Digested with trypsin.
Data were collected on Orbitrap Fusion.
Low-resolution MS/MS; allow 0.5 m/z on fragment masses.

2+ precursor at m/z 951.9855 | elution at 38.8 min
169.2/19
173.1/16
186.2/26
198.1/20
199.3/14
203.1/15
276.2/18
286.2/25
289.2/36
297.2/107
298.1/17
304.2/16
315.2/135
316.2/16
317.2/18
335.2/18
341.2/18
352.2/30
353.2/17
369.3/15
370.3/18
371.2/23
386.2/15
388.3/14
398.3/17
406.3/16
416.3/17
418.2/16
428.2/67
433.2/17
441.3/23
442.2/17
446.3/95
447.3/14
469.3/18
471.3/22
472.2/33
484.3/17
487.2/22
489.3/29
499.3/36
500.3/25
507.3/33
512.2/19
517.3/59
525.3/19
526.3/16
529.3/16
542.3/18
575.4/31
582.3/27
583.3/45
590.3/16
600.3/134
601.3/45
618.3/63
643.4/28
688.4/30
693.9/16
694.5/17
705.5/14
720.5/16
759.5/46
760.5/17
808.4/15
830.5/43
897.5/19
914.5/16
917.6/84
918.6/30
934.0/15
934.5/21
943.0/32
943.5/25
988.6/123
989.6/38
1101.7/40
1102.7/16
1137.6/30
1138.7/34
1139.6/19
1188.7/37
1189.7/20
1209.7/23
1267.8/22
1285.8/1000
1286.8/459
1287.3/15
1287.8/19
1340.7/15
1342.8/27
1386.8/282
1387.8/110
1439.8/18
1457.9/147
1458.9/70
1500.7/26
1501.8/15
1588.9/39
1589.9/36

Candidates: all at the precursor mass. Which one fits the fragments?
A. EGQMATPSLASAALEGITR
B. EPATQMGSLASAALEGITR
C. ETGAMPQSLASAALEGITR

Best fit: A
Compare the matched b and y ions: 19 for A, 12 for B and 12 for C.

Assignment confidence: high, 99%
Peaks accounted for: 297.2 = b3-H2O, 315.2 = b3, 371.2 = y3-H2O, 428.2 = b4-H2O, 446.3 = y4 or b4, 489.3 = a5, 499.3 = b5-H2O, 517.3 = b5, 575.4 = y5, 600.3 = b6-H2O, 618.3 = b6, 643.4 = y13(2+), 688.4 = y6, 759.5 = y7, 760.5 = y7 M+1, 830.5 = y8, 917.6 = y9, 918.6 = y9 M+1, 943.0 = prec-H2O(2+), 988.6 = y10, 989.6 = y10 M+1, 1101.7 = y11, 1102.7 = y11 M+1, 1188.7 = y12, 1189.7 = y12 M+1, 1267.8 = y13-H2O, 1285.8 = y13, 1286.8 = y13 M+1, 1386.8 = y14, 1387.8 = y14 M+1, 1457.9 = y15, 1458.9 = y15 M+1, 1588.9 = y16, 1589.9 = y16 M+1